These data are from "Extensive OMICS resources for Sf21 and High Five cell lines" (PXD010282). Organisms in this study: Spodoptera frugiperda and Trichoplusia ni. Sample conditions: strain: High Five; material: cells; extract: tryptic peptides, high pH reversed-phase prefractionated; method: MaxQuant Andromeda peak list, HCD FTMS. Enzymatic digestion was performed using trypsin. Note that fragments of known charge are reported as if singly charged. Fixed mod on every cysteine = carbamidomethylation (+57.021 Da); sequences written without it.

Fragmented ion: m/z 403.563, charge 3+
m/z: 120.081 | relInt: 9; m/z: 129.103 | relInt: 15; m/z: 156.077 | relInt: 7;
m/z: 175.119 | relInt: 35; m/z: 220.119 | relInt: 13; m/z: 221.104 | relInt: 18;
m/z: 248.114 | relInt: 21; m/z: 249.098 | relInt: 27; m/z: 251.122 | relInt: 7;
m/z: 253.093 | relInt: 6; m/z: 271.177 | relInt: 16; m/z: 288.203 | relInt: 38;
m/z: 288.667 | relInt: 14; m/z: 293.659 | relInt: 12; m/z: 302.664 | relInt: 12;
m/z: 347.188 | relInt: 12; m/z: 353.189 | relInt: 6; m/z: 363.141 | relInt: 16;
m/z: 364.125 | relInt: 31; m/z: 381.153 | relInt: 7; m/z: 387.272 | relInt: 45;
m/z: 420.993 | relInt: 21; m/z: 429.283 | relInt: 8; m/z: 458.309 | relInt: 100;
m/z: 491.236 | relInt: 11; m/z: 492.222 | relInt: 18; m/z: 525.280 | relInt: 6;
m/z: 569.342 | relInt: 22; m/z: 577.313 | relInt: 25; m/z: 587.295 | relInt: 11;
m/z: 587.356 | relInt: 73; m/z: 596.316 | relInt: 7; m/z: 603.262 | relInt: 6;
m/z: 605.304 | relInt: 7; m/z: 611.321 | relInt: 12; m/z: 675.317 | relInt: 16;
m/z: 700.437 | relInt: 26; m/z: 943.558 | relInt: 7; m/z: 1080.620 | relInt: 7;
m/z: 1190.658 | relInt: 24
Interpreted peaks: {"175.119": "y1", "288.203": "y2", "387.272": "y3", "458.309": "y4", "587.356": "y5", "700.437": "y6", "943.558": "y8", "1080.620": "y9", "381.153": "b3", "271.177": "y2-NH3", "569.342": "y5-H2O", "248.114": "b2-H2O", "249.098": "b2-NH3", "363.141": "b3-H2O", "364.125": "b3-NH3", "491.236": "b4-H2O", "492.222": "b4-NH3", "605.304": "b5-NH3", "302.664": "b5-H2O^2+", "253.093": "int. HD"}
First choice: QHDKLEAVLR
Posterior probability: 0.99
Alternatives: -
Modified residues: none
Molecular formula: C52H89N17O16
Calculated monoisotopic mass: 1207.6673 Da
Matched intensity: 68%
Cleavages seen: 9 of 9
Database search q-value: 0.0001
Observed mass: 1207.667 Da
Residues whose order the peaks leave open: none